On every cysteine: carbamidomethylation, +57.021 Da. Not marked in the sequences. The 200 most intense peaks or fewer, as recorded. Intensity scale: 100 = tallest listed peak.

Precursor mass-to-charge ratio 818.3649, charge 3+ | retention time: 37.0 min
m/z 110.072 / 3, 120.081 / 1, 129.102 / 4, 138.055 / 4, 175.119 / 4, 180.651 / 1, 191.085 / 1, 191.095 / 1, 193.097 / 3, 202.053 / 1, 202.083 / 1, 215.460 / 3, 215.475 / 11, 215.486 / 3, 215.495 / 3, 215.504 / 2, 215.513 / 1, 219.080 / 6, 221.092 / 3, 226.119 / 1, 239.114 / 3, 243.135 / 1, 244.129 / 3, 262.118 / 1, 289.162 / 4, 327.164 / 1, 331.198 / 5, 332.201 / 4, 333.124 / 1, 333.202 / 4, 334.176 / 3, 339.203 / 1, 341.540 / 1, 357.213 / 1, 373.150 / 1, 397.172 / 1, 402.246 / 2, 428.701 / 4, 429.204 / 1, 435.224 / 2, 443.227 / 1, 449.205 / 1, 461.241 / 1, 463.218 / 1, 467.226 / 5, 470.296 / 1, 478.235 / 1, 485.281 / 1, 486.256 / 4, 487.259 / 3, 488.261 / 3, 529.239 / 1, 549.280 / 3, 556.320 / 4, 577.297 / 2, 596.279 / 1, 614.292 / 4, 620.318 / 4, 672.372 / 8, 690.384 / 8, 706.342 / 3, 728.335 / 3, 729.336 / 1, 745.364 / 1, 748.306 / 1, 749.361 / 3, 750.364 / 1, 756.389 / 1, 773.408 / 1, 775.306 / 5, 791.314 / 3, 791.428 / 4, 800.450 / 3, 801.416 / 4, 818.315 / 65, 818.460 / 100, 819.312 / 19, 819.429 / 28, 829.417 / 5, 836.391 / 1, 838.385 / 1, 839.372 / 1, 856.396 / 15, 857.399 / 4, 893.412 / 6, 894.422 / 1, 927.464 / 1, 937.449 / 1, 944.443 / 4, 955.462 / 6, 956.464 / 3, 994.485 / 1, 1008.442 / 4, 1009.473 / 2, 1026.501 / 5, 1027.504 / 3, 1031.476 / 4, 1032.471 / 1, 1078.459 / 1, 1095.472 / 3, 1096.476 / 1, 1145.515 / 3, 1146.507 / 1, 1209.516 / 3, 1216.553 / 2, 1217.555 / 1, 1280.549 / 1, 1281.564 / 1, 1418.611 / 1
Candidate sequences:
#1 HTVEFNQVAM[Oxidation]ANSDGSEAM[Oxidation]LNR	99%
PTMs: oxidation on M10 and oxidation on M19; Molecular formula: C99H157N31O38S2; Theoretical neutral mass: 2452.0747 Da; Error: -0.8 ppm; Matched intensity: 28%; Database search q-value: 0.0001; From protein: CCR4-NOT transcription complex subunit 6-like (CNOT6L, Q96LI5); Residues: 298-319; Organism: Homo sapiens; Measured neutral mass: 2452.073 Da
Assignments: b7 (856.40) | y8 (893.41) | b8 (955.46) | b9 (1026.50) | y8-64 (829.42) | b4 (467.23) | b7 isotope (857.40) | b5 (614.29) | y10-64 (1031.48) | y9 (1008.44) | y1 (175.12) | y2 (289.16) | y5-64 (556.32) | y9-64 (944.44) | b7^2+ (428.70) | y5 (620.32) | y10 (1095.47) | b2 (239.11) | y11-64 (1145.52) | b8 isotope (956.46) | b9 isotope (1027.50) | y6 (749.36) | immonium H (110.07) | b6 (728.34) | y11 (1209.52) | y4 (549.28) | y3 (402.25) | y12-64 (1216.55) | b9-17 (1009.47) | y12 (1280.55) | b7^2+ isotope (429.20) | y10 isotope (1096.48) | y8 isotope (894.42) | b6 isotope (729.34) | y7 (836.39) | a8 (927.46) | immonium F (120.08) | y4-64 (485.28) | y12-64 isotope (1217.56) | b8^2+ (478.24) | b8-18 (937.45) | b5-18 (596.28) | b7-17 (839.37) | y10-64 isotope (1032.47) | y6 isotope (750.36) | b7-18 (838.39) | int(M[Oxidation]AN) (333.12)

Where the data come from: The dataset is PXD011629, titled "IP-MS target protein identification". Sample conditions: material: SDS-PAGE gel band of immunoprecipitate; treatment: immunoprecipitation with monoclonal antibody; extract: antibody pull-down, in-gel digest. Enzymatic digestion was performed using trypsin. The technique used to fragment the peptides was HCD.